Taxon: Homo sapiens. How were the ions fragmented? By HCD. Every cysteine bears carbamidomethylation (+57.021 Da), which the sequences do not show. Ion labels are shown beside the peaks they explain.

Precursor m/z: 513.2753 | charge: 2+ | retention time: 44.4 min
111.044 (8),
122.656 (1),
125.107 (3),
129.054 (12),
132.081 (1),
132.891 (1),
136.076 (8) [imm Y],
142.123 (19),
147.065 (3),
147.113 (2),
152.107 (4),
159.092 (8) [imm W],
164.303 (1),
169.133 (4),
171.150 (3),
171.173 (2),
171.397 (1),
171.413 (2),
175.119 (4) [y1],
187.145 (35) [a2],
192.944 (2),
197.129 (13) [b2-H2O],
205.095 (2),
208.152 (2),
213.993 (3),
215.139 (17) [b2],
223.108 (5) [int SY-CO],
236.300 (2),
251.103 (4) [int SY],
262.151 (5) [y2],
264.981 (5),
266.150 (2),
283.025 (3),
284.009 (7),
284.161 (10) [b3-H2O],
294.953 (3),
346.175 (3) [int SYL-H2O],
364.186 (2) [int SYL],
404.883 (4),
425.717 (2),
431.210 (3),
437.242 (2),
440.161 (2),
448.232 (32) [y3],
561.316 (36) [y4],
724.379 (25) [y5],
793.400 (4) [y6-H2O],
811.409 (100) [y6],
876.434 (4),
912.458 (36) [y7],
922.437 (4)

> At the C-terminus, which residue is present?
Arginine, symbol R.

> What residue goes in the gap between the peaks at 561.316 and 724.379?
Gap of 163.063 observed, consistent with residue mass 163.063 for tyrosine (Y).

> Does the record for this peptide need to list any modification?
No, none to report.

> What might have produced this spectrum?
#1 LTSYLWSR (confidence 0.99)

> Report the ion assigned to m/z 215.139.
m/z 215.139: b2, the first 2 residues (LT), charge 1+.

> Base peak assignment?
The ion y6 accounts for m/z 811.409: the last 6 residues (SYLWSR), charge 1+.

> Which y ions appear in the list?
y1, y2, y3, y4, y5, y6 and y7.

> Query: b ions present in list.
b2.